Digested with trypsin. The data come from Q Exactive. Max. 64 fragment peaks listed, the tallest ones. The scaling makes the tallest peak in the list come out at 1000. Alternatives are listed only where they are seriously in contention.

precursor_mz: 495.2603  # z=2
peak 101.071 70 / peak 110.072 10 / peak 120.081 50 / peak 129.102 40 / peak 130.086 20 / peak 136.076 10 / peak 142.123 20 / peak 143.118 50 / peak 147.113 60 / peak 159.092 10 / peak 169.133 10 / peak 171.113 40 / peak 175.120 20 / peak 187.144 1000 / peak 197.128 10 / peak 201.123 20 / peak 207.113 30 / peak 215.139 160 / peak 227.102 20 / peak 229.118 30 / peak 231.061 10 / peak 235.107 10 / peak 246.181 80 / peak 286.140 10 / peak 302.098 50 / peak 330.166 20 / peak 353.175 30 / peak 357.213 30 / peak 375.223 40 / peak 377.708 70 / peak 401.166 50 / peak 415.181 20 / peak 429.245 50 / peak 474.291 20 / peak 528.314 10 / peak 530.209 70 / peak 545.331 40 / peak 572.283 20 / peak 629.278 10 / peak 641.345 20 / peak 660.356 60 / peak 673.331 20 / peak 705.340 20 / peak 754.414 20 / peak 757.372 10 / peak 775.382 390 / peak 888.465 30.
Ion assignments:
147.113 y1
246.181 y2
375.223 y3
474.291 y4
545.331 y5
660.356 y6
775.382 y7
888.465 y8
215.139 b2
330.166 b3
129.102 y1-H2O
130.086 y1-NH3
357.213 y3-H2O
757.372 y7-H2O
197.128 b2-H2O
187.144 a2
143.118 int AV-CO
171.113 int AV
201.123 int LN(+0.98)-CO
229.118 int LN(+0.98)
231.061 int N(+0.98)D
286.140 int DAV
302.098 int N(+0.98)DA
401.166 int N(+0.98)DAV
415.181 int LN(+0.98)DA
Leading candidate: TLN(+0.98)DAVEVK, 99%
Mods: deamidation on N3; Precursor mass error: -1.7 ppm; Intensity explained: 79%; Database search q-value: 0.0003; Measured neutral mass: 988.506 Da; Residues the ladder does not order: none